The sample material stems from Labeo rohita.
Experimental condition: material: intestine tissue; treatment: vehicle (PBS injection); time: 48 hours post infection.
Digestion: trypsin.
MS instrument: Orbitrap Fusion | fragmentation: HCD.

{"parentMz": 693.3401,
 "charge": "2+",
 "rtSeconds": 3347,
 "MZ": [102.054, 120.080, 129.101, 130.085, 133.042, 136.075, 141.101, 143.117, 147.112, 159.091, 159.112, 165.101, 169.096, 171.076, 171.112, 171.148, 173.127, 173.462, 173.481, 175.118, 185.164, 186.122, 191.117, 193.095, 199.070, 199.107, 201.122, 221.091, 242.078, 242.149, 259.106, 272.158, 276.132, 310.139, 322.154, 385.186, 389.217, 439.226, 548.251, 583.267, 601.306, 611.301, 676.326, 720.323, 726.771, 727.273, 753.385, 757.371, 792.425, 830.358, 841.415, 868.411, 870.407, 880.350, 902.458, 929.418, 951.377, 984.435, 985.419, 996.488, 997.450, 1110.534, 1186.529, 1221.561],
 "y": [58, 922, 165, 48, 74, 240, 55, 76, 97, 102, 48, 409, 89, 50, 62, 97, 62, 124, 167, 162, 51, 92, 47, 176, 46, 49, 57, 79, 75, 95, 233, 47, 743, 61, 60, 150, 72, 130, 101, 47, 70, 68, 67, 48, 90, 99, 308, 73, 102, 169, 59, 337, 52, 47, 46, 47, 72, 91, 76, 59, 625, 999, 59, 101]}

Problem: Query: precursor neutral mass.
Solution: First m/z − 1.00728, then × 2: 1384.666 Da.

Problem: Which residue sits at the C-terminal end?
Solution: Arginine [R].

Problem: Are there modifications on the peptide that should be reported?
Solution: No, there is none to report.

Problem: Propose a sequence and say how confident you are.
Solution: FQIEDSQVTYR 0.99

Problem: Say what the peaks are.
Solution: 175.118 y1, 439.226 y3, 753.385 y6, 868.411 y7, 997.450 y8, 1110.534 y9, 276.132 b2, 389.217 b3, 720.323 b6, 1221.561 y10-NH3, 259.106 b2-NH3, 830.358 b7-H2O, 173.127 internal-VT-CO, 201.122 internal-VT, 242.149 internal-QI, 102.054 imm. E, 120.080 imm. F, 136.075 imm. Y

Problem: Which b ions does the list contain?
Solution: b2, b3 and b6.